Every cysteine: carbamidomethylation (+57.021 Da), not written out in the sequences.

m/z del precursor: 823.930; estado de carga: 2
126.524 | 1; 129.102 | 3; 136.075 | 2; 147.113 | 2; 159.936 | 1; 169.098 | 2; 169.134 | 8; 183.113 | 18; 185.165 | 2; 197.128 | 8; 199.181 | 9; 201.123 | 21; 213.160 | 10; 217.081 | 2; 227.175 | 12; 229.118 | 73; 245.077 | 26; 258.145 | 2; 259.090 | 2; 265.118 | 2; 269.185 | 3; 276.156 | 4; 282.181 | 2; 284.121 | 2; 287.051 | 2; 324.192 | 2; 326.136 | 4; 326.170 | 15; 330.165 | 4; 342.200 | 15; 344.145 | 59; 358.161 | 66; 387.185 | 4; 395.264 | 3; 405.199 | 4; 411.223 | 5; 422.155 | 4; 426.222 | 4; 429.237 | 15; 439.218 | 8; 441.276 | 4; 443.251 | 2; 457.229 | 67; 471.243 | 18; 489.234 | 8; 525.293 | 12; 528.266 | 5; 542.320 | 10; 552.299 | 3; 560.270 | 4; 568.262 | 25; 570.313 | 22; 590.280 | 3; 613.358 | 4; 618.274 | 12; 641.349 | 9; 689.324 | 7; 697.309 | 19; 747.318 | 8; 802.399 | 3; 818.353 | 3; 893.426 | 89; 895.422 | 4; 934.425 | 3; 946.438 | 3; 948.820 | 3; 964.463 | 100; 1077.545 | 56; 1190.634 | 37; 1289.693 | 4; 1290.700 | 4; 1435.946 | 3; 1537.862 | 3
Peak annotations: y1 +K = 147.11, y2 +E = 276.16, y3 +E = 405.20, y4 +Y = 568.26, y5 +E = 697.31, y7 +PV = 893.43, y8 +A = 964.46, y9 +I = 1077.55, y10 +L = 1190.63, y11 +V = 1289.69, b2 +ID = 229.12, b3 +E = 358.16, b4 +V = 457.23, b5 +L = 570.31, y1-H2O = 129.10, y2-H2O = 258.15, y3-H2O = 387.19, b4-H2O = 439.22, b5-H2O = 552.30, a2 = 201.12, a3 = 330.17, a4 = 429.24, a5 = 542.32, AP internal = 169.10, PV-CO internal = 169.13, VL-CO internal = 185.17, PV internal = 197.13, LI-CO internal = 199.18, VL internal = 213.16, DE-CO internal = 217.08, LI internal = 227.18, DE internal = 245.08, EE internal = 259.09, IAP internal = 282.18, EVL-H2O internal = 324.19, DEV-H2O internal = 326.14, PVE internal = 326.17, EVL internal = 342.20, DEV internal = 344.15, LIAP internal = 395.26, EYE internal = 422.16, PVEY internal = 489.23, PVEYE internal = 618.27, PVEYEE internal = 747.32, immonium Y = 136.08, y11 13C = 1290.70
Proposed peptides:
- IDEVLIAPVEYEEK [almost certain]
Modified residues: none
Formula: C75H119N15O26
Theoretical neutral mass: 1645.8451 Da
Intensity explained: 87%
Bond coverage: 11 of 13
Protein: Glutamate--tRNA ligase 1 (gltX1, P96551)
Taxon: Helicobacter pylori
Observed mass: 1645.845 Da

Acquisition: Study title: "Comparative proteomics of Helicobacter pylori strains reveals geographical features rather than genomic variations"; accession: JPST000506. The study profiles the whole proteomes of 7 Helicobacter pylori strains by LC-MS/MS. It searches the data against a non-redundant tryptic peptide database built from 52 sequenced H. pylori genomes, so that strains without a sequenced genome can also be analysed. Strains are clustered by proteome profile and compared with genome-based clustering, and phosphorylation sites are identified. Experimental condition: organism: Helicobacter pylori. Protease used: trypsin.